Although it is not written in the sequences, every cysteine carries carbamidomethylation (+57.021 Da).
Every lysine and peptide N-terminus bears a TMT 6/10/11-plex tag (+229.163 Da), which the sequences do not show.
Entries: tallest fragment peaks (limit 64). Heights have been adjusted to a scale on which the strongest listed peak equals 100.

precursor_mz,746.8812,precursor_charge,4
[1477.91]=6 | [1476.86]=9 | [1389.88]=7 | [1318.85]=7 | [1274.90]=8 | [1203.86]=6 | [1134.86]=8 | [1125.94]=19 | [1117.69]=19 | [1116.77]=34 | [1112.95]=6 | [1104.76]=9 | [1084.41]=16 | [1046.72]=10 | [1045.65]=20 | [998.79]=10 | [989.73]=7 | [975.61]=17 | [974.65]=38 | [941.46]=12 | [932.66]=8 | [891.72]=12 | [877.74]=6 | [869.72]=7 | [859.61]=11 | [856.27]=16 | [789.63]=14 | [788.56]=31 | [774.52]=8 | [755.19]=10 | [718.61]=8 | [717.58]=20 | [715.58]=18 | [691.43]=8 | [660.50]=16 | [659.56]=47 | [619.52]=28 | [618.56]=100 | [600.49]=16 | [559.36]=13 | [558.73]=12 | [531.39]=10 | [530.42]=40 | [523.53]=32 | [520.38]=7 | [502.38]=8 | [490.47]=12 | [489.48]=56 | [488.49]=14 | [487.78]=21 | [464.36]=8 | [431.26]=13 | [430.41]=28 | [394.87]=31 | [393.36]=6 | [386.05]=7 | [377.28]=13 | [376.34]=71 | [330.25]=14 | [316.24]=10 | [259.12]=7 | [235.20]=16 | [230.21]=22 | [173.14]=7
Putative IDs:
1) SNVEEADAAMAASPHAVDGNTVELK - 0.99
Modifications: only the fixed ones
Elemental formula: C120[13C]8H208N32[15N]2O45S
Calculated monoisotopic mass: 2983.4963 Da
Intensity explained: 77%
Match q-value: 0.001
From protein: Heterogeneous nuclear ribonucleoprotein A0 (HNRNPA0, Q13151)
Species: Homo sapiens
Precursor neutral mass: 2983.496 Da
Termini: one end was not made by the enzyme
Residues whose order the peaks leave open: S1-V3, P14-H15
Fragment annotation:
[1477.91]=6 <b13 isotope> | [1476.86]=9 <b13> | [1389.88]=7 <b12> | [1318.85]=7 <b11> | [1274.90]=8 <y10> | [1203.86]=6 <y9> | [1134.86]=8 <b21++> | [1125.94]=19 <none> | [1117.69]=19 <b9 isotope> | [1116.77]=34 <b9> | [1112.95]=6 <none> | [1104.76]=9 <y8> | [1084.41]=16 <b20++> | [1046.72]=10 <b8 isotope> | [1045.65]=20 <b8> | [998.79]=10 <b18++> | [989.73]=7 <y7> | [975.61]=17 <b7 isotope> | [974.65]=38 <b7> | [941.46]=12 <none> | [932.66]=8 <y6> | [891.72]=12 <b16++> | [877.74]=6 <none> | [869.72]=7 <y15++> | [859.61]=11 <b6> | [856.27]=16 <b15++> | [789.63]=14 <b5 isotope> | [788.56]=31 <b5> | [774.52]=8 <none> | [755.19]=10 <y12++> | [718.61]=8 <y4 isotope> | [717.58]=20 <y4> | [715.58]=18 <none> | [691.43]=8 <none> | [660.50]=16 <b4 isotope> | [659.56]=47 <b4> | [619.52]=28 <y3 isotope> | [618.56]=100 <y3> | [600.49]=16 <y3-H2O> | [559.36]=13 <none> | [558.73]=12 <none> | [531.39]=10 <b3 isotope> | [530.42]=40 <b3> | [523.53]=32 <b8++> | [520.38]=7 <none> | [502.38]=8 <a3> | [490.47]=12 <y2 isotope> | [489.48]=56 <y2> | [488.49]=14 <none> | [487.78]=21 <none> | [464.36]=8 <none> | [431.26]=13 <none> | [430.41]=28 <b6++> | [394.87]=31 <b5++> | [393.36]=6 <none> | [386.05]=7 <none> | [377.28]=13 <y1 isotope> | [376.34]=71 <y1> | [330.25]=14 <none> | [316.24]=10 <none> | [259.12]=7 <none> | [235.20]=16 <none> | [230.21]=22 <none> | [173.14]=7 <none>

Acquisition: Taxonomy: Homo sapiens. Protein cleavage by trypsin. Precursors were fragmented using HCD; instrument: Orbitrap Fusion. Fragment m/z values are accurate only to about 0.5.